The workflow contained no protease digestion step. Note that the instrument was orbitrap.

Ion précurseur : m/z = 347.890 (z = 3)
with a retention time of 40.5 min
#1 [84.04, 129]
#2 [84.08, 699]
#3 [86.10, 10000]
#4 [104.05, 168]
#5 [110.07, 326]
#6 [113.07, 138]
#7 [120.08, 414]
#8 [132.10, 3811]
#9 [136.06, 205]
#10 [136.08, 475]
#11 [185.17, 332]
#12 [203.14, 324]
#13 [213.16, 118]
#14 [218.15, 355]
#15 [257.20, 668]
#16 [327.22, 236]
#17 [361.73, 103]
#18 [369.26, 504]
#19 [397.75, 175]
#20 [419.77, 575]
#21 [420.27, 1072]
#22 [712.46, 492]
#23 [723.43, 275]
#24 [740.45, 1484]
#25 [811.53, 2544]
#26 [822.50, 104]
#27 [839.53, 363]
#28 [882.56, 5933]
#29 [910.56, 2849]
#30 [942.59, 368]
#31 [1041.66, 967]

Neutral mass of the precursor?
Neutral mass = 3 × (m/z − 1.00728) = 1040.648 Da.

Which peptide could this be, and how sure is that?
VLRQRSVAL, probability 99%

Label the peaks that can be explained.
ion	m/z
y1	132.10
y2	203.14
y8	942.59
b2	213.16
b3	369.26
b5^2+	327.22
b6	740.45
b7	839.53
b7^2+	420.27
b8	910.56
b6-17	723.43
b6-18^2+	361.73
b7-17	822.50
a2	185.17
a6	712.46
a7	811.53
a8	882.56
prec	1041.66
Imm-Q-17	84.04
Imm-L/I	86.10

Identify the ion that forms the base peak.
The ion Imm-L/I accounts for m/z 86.10: the immonium ion of leucine or isoleucine.

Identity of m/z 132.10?
Peak at m/z 132.10, assigned y1: the last residue (L), charge 1+.

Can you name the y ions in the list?
y1, y2 and y8.